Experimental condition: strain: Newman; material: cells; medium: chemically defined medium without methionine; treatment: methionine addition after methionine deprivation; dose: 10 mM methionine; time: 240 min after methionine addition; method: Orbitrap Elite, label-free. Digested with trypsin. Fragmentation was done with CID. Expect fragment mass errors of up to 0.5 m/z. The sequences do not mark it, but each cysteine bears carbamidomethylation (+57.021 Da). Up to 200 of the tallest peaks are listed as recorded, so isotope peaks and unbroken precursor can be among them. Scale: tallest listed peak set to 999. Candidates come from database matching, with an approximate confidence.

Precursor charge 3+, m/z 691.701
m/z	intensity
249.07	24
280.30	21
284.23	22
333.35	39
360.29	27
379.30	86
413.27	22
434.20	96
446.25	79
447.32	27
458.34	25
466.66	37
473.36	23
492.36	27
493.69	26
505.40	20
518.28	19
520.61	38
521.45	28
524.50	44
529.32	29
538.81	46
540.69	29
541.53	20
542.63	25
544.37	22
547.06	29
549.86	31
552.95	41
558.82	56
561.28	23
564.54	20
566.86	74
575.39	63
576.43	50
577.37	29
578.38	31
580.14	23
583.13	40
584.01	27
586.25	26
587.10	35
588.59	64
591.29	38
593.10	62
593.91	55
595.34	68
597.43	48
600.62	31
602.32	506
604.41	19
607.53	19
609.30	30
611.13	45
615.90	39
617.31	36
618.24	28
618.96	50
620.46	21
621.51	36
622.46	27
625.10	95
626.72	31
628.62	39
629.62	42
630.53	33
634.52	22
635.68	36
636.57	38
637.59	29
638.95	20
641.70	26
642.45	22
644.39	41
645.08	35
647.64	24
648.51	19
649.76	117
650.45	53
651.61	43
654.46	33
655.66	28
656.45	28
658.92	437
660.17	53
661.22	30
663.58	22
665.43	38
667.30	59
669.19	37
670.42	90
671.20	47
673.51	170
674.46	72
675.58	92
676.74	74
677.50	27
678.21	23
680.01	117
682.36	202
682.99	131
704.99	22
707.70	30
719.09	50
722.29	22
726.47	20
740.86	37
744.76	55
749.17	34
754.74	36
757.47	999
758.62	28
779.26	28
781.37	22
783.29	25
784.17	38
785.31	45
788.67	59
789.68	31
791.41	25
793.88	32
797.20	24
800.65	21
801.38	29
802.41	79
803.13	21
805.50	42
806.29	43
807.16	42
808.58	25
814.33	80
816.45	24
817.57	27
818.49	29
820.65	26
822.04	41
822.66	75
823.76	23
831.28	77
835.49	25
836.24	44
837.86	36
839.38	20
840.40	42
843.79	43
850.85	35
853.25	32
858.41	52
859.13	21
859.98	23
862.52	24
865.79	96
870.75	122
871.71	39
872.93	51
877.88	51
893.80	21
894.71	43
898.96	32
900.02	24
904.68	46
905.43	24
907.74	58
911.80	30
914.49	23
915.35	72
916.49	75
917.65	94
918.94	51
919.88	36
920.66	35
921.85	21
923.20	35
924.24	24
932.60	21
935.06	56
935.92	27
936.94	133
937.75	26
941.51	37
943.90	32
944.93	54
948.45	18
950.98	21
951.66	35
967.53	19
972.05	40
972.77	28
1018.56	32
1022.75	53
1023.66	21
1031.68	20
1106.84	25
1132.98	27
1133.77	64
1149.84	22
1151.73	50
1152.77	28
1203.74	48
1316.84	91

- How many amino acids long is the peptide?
  Its length is 19 residues.

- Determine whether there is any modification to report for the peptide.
  None.

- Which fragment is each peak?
  y7++ at 379.30, b4 at 458.34, b5 at 529.32, b11++ at 602.32, y17+++ at 625.10, b12++ at 658.92, y7 at 757.47, y7 M+1 at 758.62, y8 at 870.75, y8 M+1 at 871.71, y17++ at 936.94, b11 at 1203.74, b12 at 1316.84

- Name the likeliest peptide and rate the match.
  TVQEAKDFVNALPTLPDSK [99%]

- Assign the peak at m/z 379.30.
  The ion y7++ accounts for m/z 379.30: the last 7 residues (PTLPDSK), charge 2+.

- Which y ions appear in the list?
  y7, y8 and y17.

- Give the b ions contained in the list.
  b4, b5, b11 and b12.

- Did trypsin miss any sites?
  Count: 1. Location: after K6.